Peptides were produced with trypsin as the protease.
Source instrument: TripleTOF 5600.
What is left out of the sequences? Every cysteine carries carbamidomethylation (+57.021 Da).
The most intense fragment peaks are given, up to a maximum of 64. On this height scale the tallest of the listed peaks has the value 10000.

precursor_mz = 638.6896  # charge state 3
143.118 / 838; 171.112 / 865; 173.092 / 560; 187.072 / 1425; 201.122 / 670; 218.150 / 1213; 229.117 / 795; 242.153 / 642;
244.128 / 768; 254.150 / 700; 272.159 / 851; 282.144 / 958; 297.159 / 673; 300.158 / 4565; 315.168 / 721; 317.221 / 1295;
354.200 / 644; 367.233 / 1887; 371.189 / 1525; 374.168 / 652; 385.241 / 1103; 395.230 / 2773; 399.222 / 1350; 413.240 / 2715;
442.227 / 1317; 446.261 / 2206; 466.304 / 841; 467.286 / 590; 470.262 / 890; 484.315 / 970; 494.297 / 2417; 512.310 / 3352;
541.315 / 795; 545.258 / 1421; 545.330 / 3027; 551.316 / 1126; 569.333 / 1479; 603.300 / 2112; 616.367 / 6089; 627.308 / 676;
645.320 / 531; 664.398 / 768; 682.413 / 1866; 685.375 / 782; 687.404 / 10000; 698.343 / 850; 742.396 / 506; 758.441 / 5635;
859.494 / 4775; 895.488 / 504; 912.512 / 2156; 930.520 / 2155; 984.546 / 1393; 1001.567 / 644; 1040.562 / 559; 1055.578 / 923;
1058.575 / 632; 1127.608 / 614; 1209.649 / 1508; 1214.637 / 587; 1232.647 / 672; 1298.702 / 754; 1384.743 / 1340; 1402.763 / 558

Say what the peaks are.
218.15 is y2 +AK | 317.22 is y3 +V | 446.26 is y4 +E | 545.33 is y5 +V | 616.37 is y6 +A | 687.40 is y7 +A | 758.44 is y8 +A | 859.49 is y9 +T | 930.52 is y10 +A | 1001.57 is y11 +A | 1058.58 is y12 +G | 1232.65 is y14 +SS | 1402.76 is y16 +GI | 187.07 is b2 +EG | 300.16 is b3 +L | 413.24 is b4 +L | 512.31 is b5 +V | 569.33 is b6 +G | 682.41 is b7 +I | 984.55 is b11 | 1055.58 is b12 +A | 1298.70 is b15 +TAA | 201.12 is y2-NH3 | 912.51 is y10-H2O | 1040.56 is y12-H2O | 1127.61 is y13-H2O | 1214.64 is y14-H2O | 1384.74 is y16-H2O | 742.40 is y17-H2O++ | 282.14 is b3-H2O | 395.23 is b4-H2O | 494.30 is b5-H2O | 551.32 is b6-H2O | 664.40 is b7-H2O | 895.49 is b10-H2O | 1209.65 is b14-H2O | 272.16 is a3 | 484.32 is a5 | 143.12 is internal GL-CO | 171.11 is internal GL | 173.09 is internal AT | 229.12 is internal VE | 244.13 is internal AAT | 315.17 is internal AATA | 399.22 is internal AVEV

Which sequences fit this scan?
EGLLVGISSGAATAAAVEVAK
Confidence: confident
Could also be: none

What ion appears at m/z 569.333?
The signal at m/z 569.333 corresponds to b6, namely the first 6 residues (EGLLVG), charge 1+.